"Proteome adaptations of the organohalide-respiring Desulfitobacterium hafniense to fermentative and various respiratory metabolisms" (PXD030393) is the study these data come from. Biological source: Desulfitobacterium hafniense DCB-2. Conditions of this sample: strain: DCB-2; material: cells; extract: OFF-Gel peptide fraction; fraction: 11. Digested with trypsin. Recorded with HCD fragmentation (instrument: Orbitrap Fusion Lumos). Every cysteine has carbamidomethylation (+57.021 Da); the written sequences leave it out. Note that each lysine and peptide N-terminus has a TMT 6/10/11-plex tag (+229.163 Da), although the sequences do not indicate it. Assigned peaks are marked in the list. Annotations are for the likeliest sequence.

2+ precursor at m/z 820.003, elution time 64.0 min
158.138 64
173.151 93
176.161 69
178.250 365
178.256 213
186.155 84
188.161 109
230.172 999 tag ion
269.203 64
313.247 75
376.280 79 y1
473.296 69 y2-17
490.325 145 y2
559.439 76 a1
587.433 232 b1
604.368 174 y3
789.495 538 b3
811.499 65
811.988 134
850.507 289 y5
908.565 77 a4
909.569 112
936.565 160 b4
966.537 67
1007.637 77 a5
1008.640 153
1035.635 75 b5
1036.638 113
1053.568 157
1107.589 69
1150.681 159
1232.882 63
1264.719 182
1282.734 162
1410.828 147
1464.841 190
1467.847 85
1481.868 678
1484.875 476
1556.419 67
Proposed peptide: KSDFVNNK (confident, 99%)
Mods: only the fixed ones | Calculated monoisotopic mass: 1637.9709 Da | Bonds covered: 6 of 7 | Source protein: Geranylgeranyl pyrophosphate synthase-like protein (Dhaf_0098, B8FY62) | Protein positions: 220-227 | Organism: Desulfitobacterium hafniense